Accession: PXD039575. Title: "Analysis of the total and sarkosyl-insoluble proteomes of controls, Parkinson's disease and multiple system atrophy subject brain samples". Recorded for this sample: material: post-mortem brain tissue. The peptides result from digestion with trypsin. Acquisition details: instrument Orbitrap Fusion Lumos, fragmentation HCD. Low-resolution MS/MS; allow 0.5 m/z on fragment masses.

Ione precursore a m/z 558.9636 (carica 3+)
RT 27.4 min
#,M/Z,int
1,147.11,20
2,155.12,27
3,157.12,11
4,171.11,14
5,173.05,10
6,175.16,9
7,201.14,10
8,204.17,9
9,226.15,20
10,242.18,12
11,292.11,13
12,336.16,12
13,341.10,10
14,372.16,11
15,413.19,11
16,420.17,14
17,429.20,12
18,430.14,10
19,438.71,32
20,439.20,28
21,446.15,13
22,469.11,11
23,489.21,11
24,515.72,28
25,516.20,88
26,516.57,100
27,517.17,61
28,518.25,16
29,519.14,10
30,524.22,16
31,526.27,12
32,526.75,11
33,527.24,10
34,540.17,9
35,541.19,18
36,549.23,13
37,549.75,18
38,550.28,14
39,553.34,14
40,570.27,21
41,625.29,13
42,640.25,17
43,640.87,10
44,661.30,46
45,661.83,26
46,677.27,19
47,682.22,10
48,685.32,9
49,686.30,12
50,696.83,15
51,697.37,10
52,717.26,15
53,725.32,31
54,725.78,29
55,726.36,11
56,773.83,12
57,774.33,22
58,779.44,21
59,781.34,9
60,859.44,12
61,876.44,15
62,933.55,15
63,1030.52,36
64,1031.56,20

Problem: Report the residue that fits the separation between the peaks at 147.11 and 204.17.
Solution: It works out to 57.06, which fits glycine (G) (residue mass 57.02).

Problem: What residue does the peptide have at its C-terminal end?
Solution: Lysine [K].

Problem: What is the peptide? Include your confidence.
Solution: GAPGAPGHPGPPGPVGPAGK (almost certain)

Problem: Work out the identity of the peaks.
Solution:
ion	m/z
y1	147.11
y2	204.17
y4	372.16
y5	429.20
y7	625.29
y8	682.22
y9	779.44
y10	876.44
y10(2+)	438.71
y11	933.55
y12	1030.52
y12(2+)	516.20
y15(2+)	661.30
y16(2+)	696.83
y17(2+)	725.32
y18(2+)	773.83
b3	226.15
b5-H2O	336.16
y12 M+1	1031.56

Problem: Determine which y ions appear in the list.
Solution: y1, y2, y4, y5, y7, y8, y9, y10, y11, y12, y15, y16, y17 and y18.

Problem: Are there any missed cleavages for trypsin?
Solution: It has none.

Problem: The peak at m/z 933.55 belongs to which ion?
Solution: The peak at m/z 933.55 belongs to y11, i.e. the last 11 residues (GPPGPVGPAGK), charge 1+.

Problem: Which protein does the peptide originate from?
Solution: Collagen alpha-1(III) chain (COL3A1, P02461), residues 1041 to 1060.